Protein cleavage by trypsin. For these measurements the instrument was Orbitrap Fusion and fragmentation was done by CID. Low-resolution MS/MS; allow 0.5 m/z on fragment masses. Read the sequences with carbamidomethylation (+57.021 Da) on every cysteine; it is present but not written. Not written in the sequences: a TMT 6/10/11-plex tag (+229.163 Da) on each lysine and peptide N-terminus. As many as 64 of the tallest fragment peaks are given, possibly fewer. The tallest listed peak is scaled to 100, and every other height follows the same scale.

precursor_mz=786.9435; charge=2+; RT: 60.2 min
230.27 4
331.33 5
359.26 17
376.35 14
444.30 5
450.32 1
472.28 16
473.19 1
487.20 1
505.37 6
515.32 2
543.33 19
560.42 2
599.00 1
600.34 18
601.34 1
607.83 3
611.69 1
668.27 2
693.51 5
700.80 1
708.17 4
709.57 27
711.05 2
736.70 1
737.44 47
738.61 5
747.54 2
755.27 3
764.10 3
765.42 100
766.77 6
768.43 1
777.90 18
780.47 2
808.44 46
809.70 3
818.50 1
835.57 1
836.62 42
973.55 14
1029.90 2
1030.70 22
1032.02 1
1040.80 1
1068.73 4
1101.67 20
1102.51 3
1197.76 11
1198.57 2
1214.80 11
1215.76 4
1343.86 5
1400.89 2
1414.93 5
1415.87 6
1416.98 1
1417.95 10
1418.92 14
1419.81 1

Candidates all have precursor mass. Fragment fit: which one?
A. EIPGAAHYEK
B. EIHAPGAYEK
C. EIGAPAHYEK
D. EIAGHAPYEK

D
Matched b and y ions stand at 12 for A, 12 for B, 15 for C and 21 for D.

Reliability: near certain
Annotation: 331.33 a1; 359.26 b1; 376.35 y1; 444.30 a2; 472.28 b2; 473.19 b2 13C; 505.37 y2; 515.32 a3; 543.33 b3; 600.34 b4; 601.34 b4 13C; 607.83 y9^2; 668.27 y3; 737.44 b5; 738.61 b5 13C; 765.42 y4; 777.90 prec-H2O^2; 808.44 b6; 818.50 y5-H2O; 836.62 y5; 973.55 y6; 1030.70 y7; 1068.73 b8; 1101.67 y8; 1102.51 y8 13C; 1197.76 b9 or y9-NH3; 1214.80 y9; 1215.76 y9 13C